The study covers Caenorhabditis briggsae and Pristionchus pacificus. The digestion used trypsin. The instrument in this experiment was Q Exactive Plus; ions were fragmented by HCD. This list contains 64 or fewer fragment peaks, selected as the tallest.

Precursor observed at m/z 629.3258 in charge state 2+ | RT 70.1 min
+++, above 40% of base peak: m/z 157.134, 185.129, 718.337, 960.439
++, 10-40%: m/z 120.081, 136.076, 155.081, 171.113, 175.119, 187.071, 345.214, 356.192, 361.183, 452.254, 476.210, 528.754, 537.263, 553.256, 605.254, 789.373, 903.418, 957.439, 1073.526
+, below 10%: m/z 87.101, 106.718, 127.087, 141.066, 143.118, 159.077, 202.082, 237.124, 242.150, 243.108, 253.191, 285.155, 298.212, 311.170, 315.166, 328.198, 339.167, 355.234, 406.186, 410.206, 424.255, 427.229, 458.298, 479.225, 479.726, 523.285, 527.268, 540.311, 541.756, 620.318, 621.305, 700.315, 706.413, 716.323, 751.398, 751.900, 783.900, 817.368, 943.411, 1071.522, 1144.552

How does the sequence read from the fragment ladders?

From precursor m/z 629.3258 and charge 2+, the neutral mass comes to 1256.637 Da.

y ladder, read from the C-terminal end, beginning with water plus a proton (19.018):
y1 175.119: +156.101 = R
y ion 361.183: +186.064 = a gap that may be W, or A + D, or E + G (this step gives no order)
y ion 476.210: +115.027 = D
y ion 605.254: +129.044 = E
y ion 718.337: +113.083 = L/I
y ion 789.373: +71.036 = A
y ion 903.418: +114.045 = N
y ion 960.439: +57.021 = G
y ion 1073.526: +113.087 = L/I
y ion 1144.552: +71.026 = A
Intact peptide (MH+) less the final y ion: 113.09 = L/I

b ladder as read from the N-terminus, with a proton (1.007) as the base:
b2 185.129: +184.122 = a gap that may be A + L/I (this step gives no order)
b3 298.212: +113.083 = L/I
b4 355.234: +57.022 = G
b6 540.311: +185.077 = a gap that may be A + N, or G + Q (this step gives no order)

Reading, N- to C-terminus: LALGNALED<gap 186.064>R (unresolved stretches are given as masses). L = Leu or Ile.

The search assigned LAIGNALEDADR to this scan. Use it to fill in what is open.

AD accounts for the 186.064 gap (calc. 186.064).
Total: 1256.636 Da calculated, 1256.637 Da from the precursor.

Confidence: 99%
Labelled peaks: 143.118 (IG-CO internal); 157.134 (a2+); 159.077 (DA-CO internal); 171.113 (IG internal); 175.119 (y1+); 185.129 (b2+); 187.071 (DA internal); 242.150 (AIG internal); 243.108 (GNA internal); 285.155 (IGN internal); 298.212 (b3+); 355.234 (b4+); 356.192 (AIGN internal); 361.183 (y3+); 452.254 (b5-NH3+); 476.210 (y4+); 523.285 (b6-NH3+); 528.754 (y10-NH3++); 537.263 (y10++); 540.311 (b6+); 605.254 (y5+); 620.318 (prec-H2O++); 718.337 (y6+); 789.373 (y7+); 903.418 (y8+); 943.411 (y9-NH3+); 960.439 (y9+); 1073.526 (y10+); 1144.552 (y11+)